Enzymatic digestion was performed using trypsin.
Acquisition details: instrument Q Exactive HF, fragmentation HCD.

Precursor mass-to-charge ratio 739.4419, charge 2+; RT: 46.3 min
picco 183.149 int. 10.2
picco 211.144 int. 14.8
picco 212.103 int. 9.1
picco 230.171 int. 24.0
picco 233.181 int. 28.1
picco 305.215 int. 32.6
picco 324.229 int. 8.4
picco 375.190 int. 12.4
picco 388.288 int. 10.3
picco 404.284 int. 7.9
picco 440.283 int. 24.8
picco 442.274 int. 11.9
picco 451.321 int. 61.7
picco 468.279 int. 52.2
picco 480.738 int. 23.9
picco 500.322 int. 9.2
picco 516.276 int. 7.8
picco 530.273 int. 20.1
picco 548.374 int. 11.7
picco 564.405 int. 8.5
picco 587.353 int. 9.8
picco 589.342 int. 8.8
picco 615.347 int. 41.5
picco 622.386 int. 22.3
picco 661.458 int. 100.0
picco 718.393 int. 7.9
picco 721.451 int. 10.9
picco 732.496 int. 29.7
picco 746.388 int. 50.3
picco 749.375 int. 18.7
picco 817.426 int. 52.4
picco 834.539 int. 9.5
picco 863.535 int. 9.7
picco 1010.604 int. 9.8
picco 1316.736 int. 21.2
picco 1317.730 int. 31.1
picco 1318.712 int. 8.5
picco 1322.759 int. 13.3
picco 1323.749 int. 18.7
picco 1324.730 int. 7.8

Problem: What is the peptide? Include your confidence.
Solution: (tmtpro)-YFMAPLK(tmtpro)
Certainty: 99%
Competing matches: none in contention

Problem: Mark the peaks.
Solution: 183.149 -> internal-PL-CO; 211.144 -> internal-PL; 305.215 -> whole tag; 440.283 -> a(1); 451.321 -> y(1); 468.279 -> b(1); 564.405 -> y(2); 587.353 -> a(2); 615.347 -> b(2); 661.458 -> y(3); 718.393 -> a(3); 732.496 -> y(4); 746.388 -> b(3); 817.426 -> b(4); 863.535 -> y(5); 1010.604 -> y(6)

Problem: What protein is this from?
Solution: Guanine nucleotide exchange factor VAV3 (VAV3, Q9UKW4), residues 217 to 223.

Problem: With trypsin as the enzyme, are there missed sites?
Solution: No missed cleavages.

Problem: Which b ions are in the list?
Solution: b1, b2, b3 and b4.